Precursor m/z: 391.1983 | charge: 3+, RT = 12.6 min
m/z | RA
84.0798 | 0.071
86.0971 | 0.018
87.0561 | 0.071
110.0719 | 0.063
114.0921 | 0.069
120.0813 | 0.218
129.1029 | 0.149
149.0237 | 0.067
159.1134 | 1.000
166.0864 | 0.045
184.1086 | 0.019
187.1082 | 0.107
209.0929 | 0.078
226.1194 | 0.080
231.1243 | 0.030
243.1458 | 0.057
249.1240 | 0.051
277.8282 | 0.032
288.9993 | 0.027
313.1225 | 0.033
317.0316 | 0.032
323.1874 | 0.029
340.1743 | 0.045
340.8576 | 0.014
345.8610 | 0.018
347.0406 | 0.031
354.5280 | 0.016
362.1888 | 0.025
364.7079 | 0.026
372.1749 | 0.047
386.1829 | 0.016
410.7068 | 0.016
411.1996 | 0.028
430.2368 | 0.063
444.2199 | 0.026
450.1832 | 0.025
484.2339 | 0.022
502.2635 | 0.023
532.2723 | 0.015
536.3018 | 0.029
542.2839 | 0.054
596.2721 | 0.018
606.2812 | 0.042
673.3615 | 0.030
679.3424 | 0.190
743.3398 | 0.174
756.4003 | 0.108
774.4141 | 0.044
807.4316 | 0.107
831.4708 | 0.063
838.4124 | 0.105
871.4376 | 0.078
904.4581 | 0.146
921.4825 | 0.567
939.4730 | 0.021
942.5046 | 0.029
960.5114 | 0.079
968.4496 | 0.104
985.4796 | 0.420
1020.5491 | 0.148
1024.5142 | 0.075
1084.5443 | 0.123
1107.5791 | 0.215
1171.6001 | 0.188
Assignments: 166.0864: y1, 313.1225: y2, 450.1832: y3, 606.2812: y4, 743.3398: y5, 372.1749: y5²⁺, 871.4376: y6, 985.4796: y7, 1084.5443: y8, 362.1888: y8³⁺, 187.1082: b2, 430.2368: b7²⁺, 249.1240: y2-CH4SO, 386.1829: y3-CH4SO, 542.2839: y4-CH4SO, 679.3424: y5-CH4SO, 340.1743: y5-CH4SO²⁺, 921.4825: y7-CH4SO, 968.4496: y7-NH3, 1020.5491: y8-CH4SO, 942.5046: b8-CH4SO, 159.1134: a2, 243.1458: int NK, 84.0798: K-NH3 immonium, 87.0561: N immonium, 110.0719: H immonium, 120.0813: F immonium
Proposed peptide: SVNKHRHM[+15.9949]F (very strong, 99%)
PTMs: oxidation on M8
Precursor error: +1.2 ppm
Explained intensity: 65%
Protein match: Phospholipase ABHD3 (ABHD3, Q8WU67)
Protein positions: 278-286
Organism: Homo sapiens
Measured neutral mass: 1170.573 Da
Order not fixed by the main ion series: none

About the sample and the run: This one is from Homo sapiens. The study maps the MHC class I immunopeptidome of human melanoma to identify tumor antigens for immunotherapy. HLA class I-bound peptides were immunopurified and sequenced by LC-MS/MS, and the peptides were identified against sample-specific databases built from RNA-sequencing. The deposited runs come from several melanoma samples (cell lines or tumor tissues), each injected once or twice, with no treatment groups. Protease treatment was omitted before the peptides were measured. The peptides were measured on orbitrap.